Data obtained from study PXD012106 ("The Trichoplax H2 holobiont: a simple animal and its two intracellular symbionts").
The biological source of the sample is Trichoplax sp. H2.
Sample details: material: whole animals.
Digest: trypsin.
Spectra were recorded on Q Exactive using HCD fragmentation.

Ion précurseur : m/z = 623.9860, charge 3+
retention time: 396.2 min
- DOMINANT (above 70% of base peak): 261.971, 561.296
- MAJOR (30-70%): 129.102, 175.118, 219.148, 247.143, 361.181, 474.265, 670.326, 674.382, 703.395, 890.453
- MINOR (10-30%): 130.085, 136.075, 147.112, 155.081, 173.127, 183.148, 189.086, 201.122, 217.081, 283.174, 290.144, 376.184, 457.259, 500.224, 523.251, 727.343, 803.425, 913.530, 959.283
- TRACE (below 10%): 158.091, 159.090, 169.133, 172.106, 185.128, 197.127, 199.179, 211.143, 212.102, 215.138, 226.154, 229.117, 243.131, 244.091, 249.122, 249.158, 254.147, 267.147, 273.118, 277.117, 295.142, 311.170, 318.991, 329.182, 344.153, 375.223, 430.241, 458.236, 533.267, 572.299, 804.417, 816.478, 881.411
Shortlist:
#1 FVEFFGPGVSELSIADR [almost certain]
Protein match: Cytoplasmic aconitate hydratase (TRIADDRAFT_63287, B3RTH5) | Position in protein: 277-293 | Measured neutral mass: 1868.936 Da | Order not shown by the fragments: F1-V2, P7-G8
Fragment annotation:
y1	175.118
y2	290.144
y3	361.181
y4	474.265
y5	561.296
y6	674.382
y7	803.425
y8	890.453
y11(2+)	572.299
b2	247.143
b3	376.184
b4	523.251
b5	670.326
b6	727.343
b8	881.411
y1-NH3	158.091
y2-NH3	273.118
y3-NH3	344.153
y6-NH3(2+)	329.182
a2	219.148
int(GP)	155.081
int(LS-CO)	173.127
int(IA)	185.128
int(SE-CO)	189.086
int(LS)	201.122
int(GPG)	212.102
int(EL-CO)	215.138
int(SE)	217.081
int(VE)	229.117
int(EL)	243.131
int(EF-CO)	249.122
int(PGV)	254.147
int(FF-CO)	267.147
int(EF)	277.117
int(FF)	295.142
int(GPGV)	311.170